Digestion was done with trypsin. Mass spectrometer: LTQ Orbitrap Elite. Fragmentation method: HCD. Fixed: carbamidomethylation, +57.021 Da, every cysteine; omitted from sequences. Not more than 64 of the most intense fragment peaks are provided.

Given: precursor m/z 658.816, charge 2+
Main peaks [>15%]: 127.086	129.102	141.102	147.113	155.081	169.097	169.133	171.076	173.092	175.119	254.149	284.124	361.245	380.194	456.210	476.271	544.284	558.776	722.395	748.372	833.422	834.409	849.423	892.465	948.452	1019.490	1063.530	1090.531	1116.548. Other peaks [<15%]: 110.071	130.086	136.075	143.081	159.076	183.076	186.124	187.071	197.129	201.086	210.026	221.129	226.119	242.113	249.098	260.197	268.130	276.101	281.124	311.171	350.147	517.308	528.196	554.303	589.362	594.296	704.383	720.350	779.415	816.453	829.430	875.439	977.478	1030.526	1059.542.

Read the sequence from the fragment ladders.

The 2+ precursor ion, m/z 658.816, has neutral mass 1315.617 Da.

y fragments, read from the C-terminus, starting with one water and one proton (19.018):
y1 147.113: +128.095 = K
y2 260.197: +113.084 = L/I
y3 361.245: +101.048 = T
y4 476.271: +115.026 = D
y5 589.362: +113.091 = L/I
y6 704.383: +115.021 = D
y7 833.422: +129.039 = E
y8 948.452: +115.030 = D
y9 1019.490: +71.038 = A
y10 1116.548: +97.058 = P
Subtracting the last y ion from MH+: 200.08 = tentatively A + E, order unknown

Putting the steps together: [gap 200.08]PADEDLDTLK. This is not a full sequence. L is written for L/I.

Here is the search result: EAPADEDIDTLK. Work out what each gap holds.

EA accounts for the 200.08 gap (calc. 200.080).
Peptide mass: 1315.614 Da (calculated).

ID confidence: 0.99
Interpreted peaks: y_1-H2O+ at 129.102 | y_1-NH3+ at 130.086 | y_1+ at 147.113 | a_2+ at 173.092 | b_2-H2O+ at 183.076 | b_2+ at 201.086 | y_2+ at 260.197 | int(PAD) at 284.124 | y_3+ at 361.245 | y_4+ at 476.271 | int(PADED) at 528.196 | y_10++ at 558.776 | y_5+ at 589.362 | y_11++ at 594.296 | y_6+ at 704.383 | y_7+ at 833.422 | y_8+ at 948.452 | y_9+ at 1019.490 | y_10+ at 1116.548